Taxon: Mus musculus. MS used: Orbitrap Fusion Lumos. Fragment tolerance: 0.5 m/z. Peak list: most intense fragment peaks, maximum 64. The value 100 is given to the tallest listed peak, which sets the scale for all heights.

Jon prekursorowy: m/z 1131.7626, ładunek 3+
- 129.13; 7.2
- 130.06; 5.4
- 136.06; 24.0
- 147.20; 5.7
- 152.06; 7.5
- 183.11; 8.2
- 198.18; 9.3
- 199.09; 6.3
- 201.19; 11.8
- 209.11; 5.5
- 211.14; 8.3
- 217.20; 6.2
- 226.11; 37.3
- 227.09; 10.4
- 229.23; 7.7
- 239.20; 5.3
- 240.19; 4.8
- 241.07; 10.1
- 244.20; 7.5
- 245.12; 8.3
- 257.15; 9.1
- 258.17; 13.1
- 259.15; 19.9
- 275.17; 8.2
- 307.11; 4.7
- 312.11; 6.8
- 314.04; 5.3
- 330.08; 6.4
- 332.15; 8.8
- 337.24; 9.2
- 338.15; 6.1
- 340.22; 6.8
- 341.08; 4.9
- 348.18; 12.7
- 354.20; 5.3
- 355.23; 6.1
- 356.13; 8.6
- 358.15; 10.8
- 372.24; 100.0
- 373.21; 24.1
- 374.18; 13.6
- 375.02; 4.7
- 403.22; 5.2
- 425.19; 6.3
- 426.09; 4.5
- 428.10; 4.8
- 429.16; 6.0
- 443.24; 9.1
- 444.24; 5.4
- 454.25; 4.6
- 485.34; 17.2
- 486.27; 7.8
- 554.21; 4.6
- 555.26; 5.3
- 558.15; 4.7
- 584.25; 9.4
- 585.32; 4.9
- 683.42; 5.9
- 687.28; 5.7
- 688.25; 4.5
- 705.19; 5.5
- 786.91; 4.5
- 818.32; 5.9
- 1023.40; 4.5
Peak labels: no assignments
Proposed peptide: not identified
Measured neutral mass: 3392.266 Da